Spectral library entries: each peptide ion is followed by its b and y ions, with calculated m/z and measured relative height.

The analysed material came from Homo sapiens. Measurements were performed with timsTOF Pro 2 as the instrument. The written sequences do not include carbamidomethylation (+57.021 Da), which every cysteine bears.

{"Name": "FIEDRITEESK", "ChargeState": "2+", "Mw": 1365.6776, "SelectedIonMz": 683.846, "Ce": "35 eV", "peaks": [[234.145, 100, "y2"], [363.187, 75, "y3"], [390.202, 78, "b3"], [492.230, 54, "y4"], [505.229, 38, "b4"], [593.278, 38, "y5"], [661.330, 21, "b5"], [774.414, 42, "b6"], [862.463, 74, "y7"], [977.490, 32, "y8"], [1004.505, 80, "b8"], [1106.532, 18, "y9"], [1133.547, 73, "b9"], [1219.616, 11, "y10"], [1220.579, 63, "b10"]]}

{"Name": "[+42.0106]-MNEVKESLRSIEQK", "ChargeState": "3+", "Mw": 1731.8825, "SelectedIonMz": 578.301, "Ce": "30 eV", "peaks": [[275.171, 37, "y2"], [288.101, 88, "b2"], [417.144, 33, "b3"], [545.299, 50, "y9^2"], [609.346, 36, "y10^2"], [658.880, 58, "y11^2"], [729.867, 46, "b12^2"], [760.431, 25, "y6"], [773.350, 20, "b6"], [780.423, 100, "y13^2"], [793.896, 26, "b13^2"], [873.515, 41, "y7"], [960.547, 23, "y8"], [1089.590, 26, "y9"]]}

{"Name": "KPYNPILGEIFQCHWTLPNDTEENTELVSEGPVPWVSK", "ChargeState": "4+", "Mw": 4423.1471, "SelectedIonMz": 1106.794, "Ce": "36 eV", "peaks": [[234.145, 84, "y2"], [333.213, 40, "y3"], [616.345, 60, "y5"], [649.361, 45, "y12^2"], [812.466, 53, "y7"], [869.488, 67, "y8"], [998.531, 49, "y9"], [1049.533, 38, "b17^2"], [1085.563, 38, "y10"], [1125.630, 19, "b10"], [1184.631, 100, "y11"], [1271.121, 13, "y23^2"], [1297.715, 24, "y12"], [1327.639, 28, "b22^2"], [1426.758, 16, "y13"], [1650.269, 35, "y28^2"]]}